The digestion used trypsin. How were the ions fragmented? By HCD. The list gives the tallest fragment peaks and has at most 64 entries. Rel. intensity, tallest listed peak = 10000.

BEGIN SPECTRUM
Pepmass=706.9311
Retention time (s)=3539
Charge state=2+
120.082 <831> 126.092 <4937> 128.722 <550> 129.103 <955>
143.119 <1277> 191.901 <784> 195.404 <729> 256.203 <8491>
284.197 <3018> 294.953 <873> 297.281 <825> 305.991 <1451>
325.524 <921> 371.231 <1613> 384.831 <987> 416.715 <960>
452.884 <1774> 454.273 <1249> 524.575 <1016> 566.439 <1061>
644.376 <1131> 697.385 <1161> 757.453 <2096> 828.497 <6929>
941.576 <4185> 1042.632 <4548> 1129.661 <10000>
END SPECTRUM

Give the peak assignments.
644.376 = y6, 757.453 = y7 +L, 828.497 = y8 +A, 941.576 = y9 +I, 1042.632 = y10 +T, 1129.661 = y11 +S, 284.197 = b2 +[Acetyl]-KL, 371.231 = b3 +S, 454.273 = b4-H2O, 143.119 = a1, 256.203 = a2

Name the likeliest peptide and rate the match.
[Acetyl]-KLSTIALALGVER (good, 90%) or K[Acetyl]LSTIALALGVER (speculative, 5%)

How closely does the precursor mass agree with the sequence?
Theoretical m/z = 706.9272, thus error = +5.5 ppm.

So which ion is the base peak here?
m/z 1129.661 corresponds to y11, i.e. the last 11 residues (STIALALGVER), charge 1+.